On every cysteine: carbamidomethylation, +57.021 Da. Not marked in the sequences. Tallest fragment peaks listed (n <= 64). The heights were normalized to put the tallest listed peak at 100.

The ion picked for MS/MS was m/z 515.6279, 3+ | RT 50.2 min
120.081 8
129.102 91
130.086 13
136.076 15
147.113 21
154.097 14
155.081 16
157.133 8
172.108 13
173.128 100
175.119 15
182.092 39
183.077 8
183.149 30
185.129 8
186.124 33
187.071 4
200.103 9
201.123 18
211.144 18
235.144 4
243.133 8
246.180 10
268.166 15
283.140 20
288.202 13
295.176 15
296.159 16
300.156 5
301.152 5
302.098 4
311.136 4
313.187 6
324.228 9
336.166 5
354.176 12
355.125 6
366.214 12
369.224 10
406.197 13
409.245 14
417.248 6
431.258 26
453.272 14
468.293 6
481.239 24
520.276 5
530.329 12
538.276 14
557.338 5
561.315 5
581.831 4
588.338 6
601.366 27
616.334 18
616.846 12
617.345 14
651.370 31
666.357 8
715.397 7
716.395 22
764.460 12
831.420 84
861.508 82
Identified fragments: 147.113 is y1; 246.180 is y2; 409.245 is y3; 651.370 is y5; 764.460 is y6; 861.508 is y7; 431.258 is y7^2; 616.846 is y11^2; 200.103 is b2; 313.187 is b3; 129.102 is y1-18; 130.086 is y1-17; 520.276 is y4-18; 182.092 is b2-18; 183.077 is b2-17; 295.176 is b3-18; 296.159 is b3-17; 366.214 is b4-18; 481.239 is b5-18; 666.357 is b7-18; 172.108 is a2; 300.156 is internal IAD; 301.152 is internal DGK; 324.228 is internal PIL; 406.197 is internal LEY; 453.272 is internal PILE; 616.334 is internal PILEY; 715.397 is internal PILEYV; 136.076 is immonium Y; 617.345 is y11^2 13C
Top candidate: QAIADGKPILEYVK
Chance of being right: 0.99
Mods: none; Theoretical neutral mass: 1543.8610 Da; Error: +0.6 ppm; Backbone bonds with an ion: 8 of 13; Observed mass: 1543.862 Da
Looks chimeric with: SIDDALELR/2 at m/z 516.27, with 175.119 is y1; 201.123 is b2; 288.202 is y2; 417.248 is y3; 530.329 is y4; 601.366 is y5; 716.395 is y6; 831.420 is y7

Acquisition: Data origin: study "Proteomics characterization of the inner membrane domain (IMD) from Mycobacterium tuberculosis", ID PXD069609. This one is from Mycobacterium tuberculosis TBR27. Digestion was done with trypsin. Measurements were performed with Q Exactive as the instrument.